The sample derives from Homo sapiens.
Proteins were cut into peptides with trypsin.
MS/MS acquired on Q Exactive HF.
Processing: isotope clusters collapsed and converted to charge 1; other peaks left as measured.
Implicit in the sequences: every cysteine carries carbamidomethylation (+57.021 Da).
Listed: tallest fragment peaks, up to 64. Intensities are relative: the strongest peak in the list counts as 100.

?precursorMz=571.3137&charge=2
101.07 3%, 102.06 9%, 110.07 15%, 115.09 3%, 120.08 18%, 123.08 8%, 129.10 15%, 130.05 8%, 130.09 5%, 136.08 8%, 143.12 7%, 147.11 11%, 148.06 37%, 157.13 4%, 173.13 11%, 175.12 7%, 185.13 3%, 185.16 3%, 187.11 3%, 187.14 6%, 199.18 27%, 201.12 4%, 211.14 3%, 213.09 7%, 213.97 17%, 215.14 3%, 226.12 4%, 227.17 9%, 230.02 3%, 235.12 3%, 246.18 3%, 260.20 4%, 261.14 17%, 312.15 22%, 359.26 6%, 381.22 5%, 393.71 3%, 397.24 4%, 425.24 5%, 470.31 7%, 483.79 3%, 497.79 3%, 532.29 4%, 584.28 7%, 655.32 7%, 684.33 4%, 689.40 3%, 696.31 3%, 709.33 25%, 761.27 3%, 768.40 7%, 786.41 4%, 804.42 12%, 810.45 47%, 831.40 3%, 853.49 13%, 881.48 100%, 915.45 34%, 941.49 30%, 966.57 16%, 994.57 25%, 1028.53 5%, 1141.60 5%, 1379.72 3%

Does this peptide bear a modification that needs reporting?
None to report.

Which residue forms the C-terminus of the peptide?
Glutamate [E].

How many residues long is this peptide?
Residues: 10.

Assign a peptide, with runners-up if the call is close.
LLSRPQDALE, 99%

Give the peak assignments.
148.06 is y(1); 261.14 is y(2); 915.45 is y(8); 1028.53 is y(9); 227.17 is b(2); 470.31 is b(4); 810.45 is b(7); 881.48 is b(8); 994.57 is b(9); 497.79 is b(9)^2; 130.05 is y(1)-H2O; 199.18 is a(2); 853.49 is a(8); 966.57 is a(9); 157.13 is int(AL-CO); 173.13 is int(LS-CO); 185.13 is int(AL); 201.12 is int(LS); 226.12 is int(PQ); 101.07 is immonium Q; 102.06 is immonium E

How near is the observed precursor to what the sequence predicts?
The m/z calculates to 571.3142, so the error is -0.9 ppm.

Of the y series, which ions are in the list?
y1, y2, y8 and y9.